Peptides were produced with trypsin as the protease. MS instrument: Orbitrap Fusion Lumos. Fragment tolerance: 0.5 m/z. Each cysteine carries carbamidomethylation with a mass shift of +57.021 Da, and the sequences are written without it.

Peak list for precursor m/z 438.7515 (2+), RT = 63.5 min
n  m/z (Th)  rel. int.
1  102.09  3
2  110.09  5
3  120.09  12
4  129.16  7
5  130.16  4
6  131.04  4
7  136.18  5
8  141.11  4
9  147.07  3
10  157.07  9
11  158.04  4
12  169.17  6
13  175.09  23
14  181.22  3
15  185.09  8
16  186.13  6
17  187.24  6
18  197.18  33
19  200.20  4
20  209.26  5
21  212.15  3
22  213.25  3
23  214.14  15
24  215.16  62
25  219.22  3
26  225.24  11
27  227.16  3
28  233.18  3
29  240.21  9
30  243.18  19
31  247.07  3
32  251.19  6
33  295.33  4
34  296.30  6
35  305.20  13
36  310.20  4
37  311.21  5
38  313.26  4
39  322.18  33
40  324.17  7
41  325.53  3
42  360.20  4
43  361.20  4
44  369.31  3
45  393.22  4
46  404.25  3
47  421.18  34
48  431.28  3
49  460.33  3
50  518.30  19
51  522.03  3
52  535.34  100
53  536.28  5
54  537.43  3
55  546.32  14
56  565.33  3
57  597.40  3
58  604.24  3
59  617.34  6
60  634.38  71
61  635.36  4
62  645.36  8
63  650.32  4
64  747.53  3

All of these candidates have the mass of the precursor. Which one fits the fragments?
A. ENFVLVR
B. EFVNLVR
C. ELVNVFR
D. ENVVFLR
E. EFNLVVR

Candidate C. b and y ion matches: 3 for A, 3 for B, 7 for C, 2 for D and 3 for E.

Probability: 0.99
Labelled peaks: 102.09 [a1] | 120.09 [imm F] | 157.07 [y1-H2O] | 175.09 [y1] | 215.16 [a2] | 225.24 [b2-H2O] | 243.18 [b2] | 305.20 [y2-NH3] | 322.18 [y2] | 324.17 [b3-H2O] | 404.25 [y3-NH3] | 421.18 [y3] | 518.30 [y4-NH3] | 535.34 [y4] | 536.28 [y4 isotope] | 617.34 [y5-NH3] | 634.38 [y5] | 635.36 [y5 isotope] | 747.53 [y6]